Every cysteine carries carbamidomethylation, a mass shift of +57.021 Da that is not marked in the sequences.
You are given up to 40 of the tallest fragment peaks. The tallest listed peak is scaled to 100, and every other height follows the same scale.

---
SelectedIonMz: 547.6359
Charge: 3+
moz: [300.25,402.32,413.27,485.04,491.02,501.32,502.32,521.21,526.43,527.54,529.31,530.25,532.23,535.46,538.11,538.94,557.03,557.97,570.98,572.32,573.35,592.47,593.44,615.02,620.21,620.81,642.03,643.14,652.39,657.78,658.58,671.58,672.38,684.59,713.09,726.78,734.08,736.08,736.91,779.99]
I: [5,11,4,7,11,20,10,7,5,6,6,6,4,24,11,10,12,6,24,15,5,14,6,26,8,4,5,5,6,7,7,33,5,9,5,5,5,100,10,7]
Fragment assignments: 402.32: y3, 501.32: y4, 572.32: y5, 615.02: y12^2, 671.58: y13^2, 736.08: y14^2, 300.25: b3, 413.27: b4, 535.46: b11^2, 570.98: b12^2, 684.59: b14^2, 734.08: b15^2, 573.35: y5 13C
Likeliest peptide: AVELDDKLGGAAVQVR
Certainty: 99%
Mods: none | Molecular formula: C70H121N21O24 | Theoretical neutral mass: 1639.8893 Da | Cleavages seen: 8 of 15 | Source protein: Villin-1 (CGI_10025594, K1RGK4) | Residues: 462-477 | Taxon: Magallana gigas

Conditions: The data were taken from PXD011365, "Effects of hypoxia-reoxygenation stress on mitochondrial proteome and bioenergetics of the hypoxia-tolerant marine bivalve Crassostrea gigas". The sample was sourced from Magallana gigas. Conditions of this sample: material: gill mitochondria; extract: phosphoprotein-enriched mitochondrial proteins. Proteins were subjected to digestion with trypsin. MS2 resolution: low (0.5 m/z tolerance).